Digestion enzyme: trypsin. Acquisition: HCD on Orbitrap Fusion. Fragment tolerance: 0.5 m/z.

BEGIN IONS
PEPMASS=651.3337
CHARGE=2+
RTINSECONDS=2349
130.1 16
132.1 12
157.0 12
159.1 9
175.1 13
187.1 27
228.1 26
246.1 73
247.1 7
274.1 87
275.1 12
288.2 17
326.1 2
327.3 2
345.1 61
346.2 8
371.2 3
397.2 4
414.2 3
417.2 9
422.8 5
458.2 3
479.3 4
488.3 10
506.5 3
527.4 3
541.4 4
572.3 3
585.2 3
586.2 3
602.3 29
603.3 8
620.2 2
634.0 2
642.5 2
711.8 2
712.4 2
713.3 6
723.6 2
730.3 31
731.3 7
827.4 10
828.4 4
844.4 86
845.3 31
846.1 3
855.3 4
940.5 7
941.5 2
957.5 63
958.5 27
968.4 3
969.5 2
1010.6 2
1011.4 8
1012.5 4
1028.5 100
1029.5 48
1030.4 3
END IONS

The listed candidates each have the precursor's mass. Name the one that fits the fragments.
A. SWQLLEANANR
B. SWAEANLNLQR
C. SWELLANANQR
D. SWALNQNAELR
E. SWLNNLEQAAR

The answer is D.

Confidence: high
Fragment annotation: y1-H2O 157.0, imm W 159.1, y1 175.1, a2 246.1, b2 274.1, y2 288.2, b3-H2O 327.3, b3 345.1, y3 417.2, y7++ 422.8, b4 458.2, y8++ 479.3, y4 488.3, b5 572.3, y5-NH3 585.2, y5 602.3, y5 isotope 603.3, precursor-H2O++ 642.5, y6-H2O 712.4, y6-NH3 713.3, y6 730.3, y6 isotope 731.3, y7-NH3 827.4, y7-NH3 isotope 828.4, y7 844.4, y7 isotope 845.3, y8-NH3 940.5, y8-NH3 isotope 941.5, y8 957.5, y8 isotope 958.5, y9-H2O 1010.6, y9-NH3 1011.4, y9-NH3 isotope 1012.5, y9 1028.5, y9 isotope 1029.5